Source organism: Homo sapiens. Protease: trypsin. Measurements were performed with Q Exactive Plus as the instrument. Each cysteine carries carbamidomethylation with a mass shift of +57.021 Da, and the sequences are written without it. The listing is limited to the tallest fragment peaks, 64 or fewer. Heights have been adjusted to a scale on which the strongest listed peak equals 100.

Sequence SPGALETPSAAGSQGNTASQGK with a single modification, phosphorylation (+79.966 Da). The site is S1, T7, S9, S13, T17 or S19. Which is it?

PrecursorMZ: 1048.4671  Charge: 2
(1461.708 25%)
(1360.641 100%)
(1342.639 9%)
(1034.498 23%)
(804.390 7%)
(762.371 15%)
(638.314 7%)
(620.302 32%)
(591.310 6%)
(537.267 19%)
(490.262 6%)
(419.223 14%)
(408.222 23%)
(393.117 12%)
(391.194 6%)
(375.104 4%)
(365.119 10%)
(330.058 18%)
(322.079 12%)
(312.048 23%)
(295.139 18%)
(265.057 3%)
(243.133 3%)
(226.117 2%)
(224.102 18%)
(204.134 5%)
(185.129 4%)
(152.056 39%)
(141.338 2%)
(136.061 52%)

The site is S1, and the peptide is written S(ph)PGALETPSAAGSQGNTASQGK. There is a fit between b3 at 322.079, b4 at 393.117 and y16 at 1461.708 and S1, and none between b3 at 322.079, b4 at 393.117 and y16 at 1461.708 and T7. Ion evidence (b3 at 322.079, y15 at 1360.641 and y16 at 1461.708) fits S1, not S9. S1, not S13, is consistent with y11 at 1034.498, y15 at 1360.641 and y16 at 1461.708.

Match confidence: 99%
Matched peaks: 204.134 y2 +GK | 419.223 y4 +SQ | 490.262 y5 +A | 591.310 y6 +T | 762.371 y8 +GN | 1034.498 y11 +GSQ | 1360.641 y15 | 1461.708 y16 +T | 265.057 b2 +S(ph)P | 322.079 b3 +G | 393.117 b4 +A | 1342.639 y15-H2O | 224.102 b3-H3PO4 | 295.139 b4-H3PO4 | 375.104 b4-H2O | 408.222 b5-H3PO4 | 537.267 b6-H3PO4 | 638.314 b7-H3PO4 | 365.119 a4 | 185.129 int. AL | 226.117 int. PGA | 243.133 int. LE